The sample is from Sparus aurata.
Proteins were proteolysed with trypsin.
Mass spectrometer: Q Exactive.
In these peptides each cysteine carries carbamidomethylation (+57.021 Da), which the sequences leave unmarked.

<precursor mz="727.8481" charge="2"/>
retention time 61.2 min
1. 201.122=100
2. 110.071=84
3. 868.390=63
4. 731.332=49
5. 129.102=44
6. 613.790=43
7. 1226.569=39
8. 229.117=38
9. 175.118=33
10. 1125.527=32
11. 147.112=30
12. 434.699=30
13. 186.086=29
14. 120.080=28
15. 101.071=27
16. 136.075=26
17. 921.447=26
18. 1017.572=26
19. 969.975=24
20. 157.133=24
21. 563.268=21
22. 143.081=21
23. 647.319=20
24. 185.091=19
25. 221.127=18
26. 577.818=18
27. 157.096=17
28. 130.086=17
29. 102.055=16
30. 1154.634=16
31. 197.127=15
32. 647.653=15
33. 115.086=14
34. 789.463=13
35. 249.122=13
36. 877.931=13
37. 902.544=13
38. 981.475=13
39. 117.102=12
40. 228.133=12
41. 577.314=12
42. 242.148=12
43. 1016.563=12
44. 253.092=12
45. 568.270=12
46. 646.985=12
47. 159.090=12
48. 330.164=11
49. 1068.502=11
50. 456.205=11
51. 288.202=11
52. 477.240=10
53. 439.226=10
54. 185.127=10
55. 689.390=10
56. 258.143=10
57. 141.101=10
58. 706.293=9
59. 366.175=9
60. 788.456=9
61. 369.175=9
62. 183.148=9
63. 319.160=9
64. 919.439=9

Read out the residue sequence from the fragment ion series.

Precursor record: m/z 727.8481 | charge 2+ | neutral mass 1453.682 Da.

With water plus a proton (19.018) as the starting point, the y ladder from the C-terminus reads:
y1 175.118: +156.100 = R
y3 439.226: +264.108 = maybe T + Y; order not shown
y4 568.270: +129.044 = E
y5 731.332: +163.062 = Y
y6 868.390: +137.058 = H
y7 981.475: +113.085 = L/I
y8 1068.502: +87.027 = S
y9 1125.527: +57.025 = G
y10 1226.569: +101.042 = T
Taking the last y ion from MH+ leaves 228.12 = maybe D + L/I, or E + V; order not shown

b-ion ladder, read starting at the N-terminus, from a single proton (1.007):
b2 229.117: +228.110 = maybe D + L/I, or E + V, or M + P; order not shown
b3 330.164: +101.047 = T

Result: {228.110}TGSLHYE{264.108}R, incomplete where a mass is shown. L is written for L/I.

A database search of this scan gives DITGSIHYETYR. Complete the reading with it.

DI accounts for the 228.110 gap (calc. 228.111).
TY accounts for the 264.108 gap (calc. 264.111).
Peptide mass: 1453.684 Da (calculated).

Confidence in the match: 99%
Explained peaks: imm(E) at 102.055, imm(H) at 110.071, imm(Y) at 136.075, y1 at 175.118, a2 at 201.122, b2 at 229.117, int(GSI) at 258.143, b3 at 330.164, b4-H2O at 369.175, y6²⁺ at 434.699, y3 at 439.226, b5-H2O at 456.205, y9²⁺ at 563.268, y4 at 568.270, y10²⁺ at 613.790, y5 at 731.332, y6 at 868.390, y7 at 981.475, y8 at 1068.502, y9 at 1125.527, y10 at 1226.569
Likely co-fragmented peptide: GQIHDIVLVGGSTR, charge 2, m/z 726.40; its peaks: b2 at 186.086, y5 at 477.240, y7 at 689.390, y8 at 788.456, y10 at 1016.563